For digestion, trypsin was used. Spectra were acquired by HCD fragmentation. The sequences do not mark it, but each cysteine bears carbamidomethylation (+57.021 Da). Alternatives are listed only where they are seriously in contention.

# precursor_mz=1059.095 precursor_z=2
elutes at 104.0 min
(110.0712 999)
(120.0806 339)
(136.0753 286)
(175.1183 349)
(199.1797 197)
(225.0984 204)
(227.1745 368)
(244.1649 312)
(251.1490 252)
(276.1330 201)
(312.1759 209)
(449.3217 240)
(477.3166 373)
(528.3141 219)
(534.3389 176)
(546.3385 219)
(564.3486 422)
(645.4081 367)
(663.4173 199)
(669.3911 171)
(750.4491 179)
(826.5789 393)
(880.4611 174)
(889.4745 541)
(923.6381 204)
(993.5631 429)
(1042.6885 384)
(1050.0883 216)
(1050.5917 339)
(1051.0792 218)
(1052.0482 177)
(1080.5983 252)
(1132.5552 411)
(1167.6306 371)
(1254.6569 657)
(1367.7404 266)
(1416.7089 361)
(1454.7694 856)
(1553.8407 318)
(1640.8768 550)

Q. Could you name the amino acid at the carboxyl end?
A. R, that is, arginine.

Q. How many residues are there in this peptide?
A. Its length is 19 residues.

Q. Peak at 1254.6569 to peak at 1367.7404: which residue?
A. Here the gap is 113.0835, a match for leucine or isoleucine (L/I) with its residue mass of 113.0841.

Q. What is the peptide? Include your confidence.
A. ILIHSVSLSSSPNIMLLHR, 0.99

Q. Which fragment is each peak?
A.
* 110.0712 = Imm-H
* 1454.7694 = y13
* 1254.6569 = y11
* 1640.8768 = y15
* 889.4745 = y16^2
* 993.5631 = y8
* 564.3486 = b5
* 477.3166 = b4
* 1167.6306 = y10
* 227.1745 = b2
* 645.4081 = b6-H2O
* 175.1183 = y1
* 1050.5917 = precursor-NH3^2
* 1553.8407 = y14
* 1367.7404 = y12
* 251.1490 = int. IH
* 1080.5983 = y9
* 449.3217 = a4
* 546.3385 = b5-H2O
* 1050.0883 = precursor-H2O^2
* 312.1759 = y2
* 225.0984 = int. HS
* 663.4173 = b6
* 199.1797 = a2
* 750.4491 = b7
* 880.4611 = y16-H2O^2
* 669.3911 = y5

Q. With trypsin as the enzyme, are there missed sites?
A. Zero missed sites.

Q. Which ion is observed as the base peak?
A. What appears at m/z 110.0712 is Imm-H, namely the immonium ion of histidine.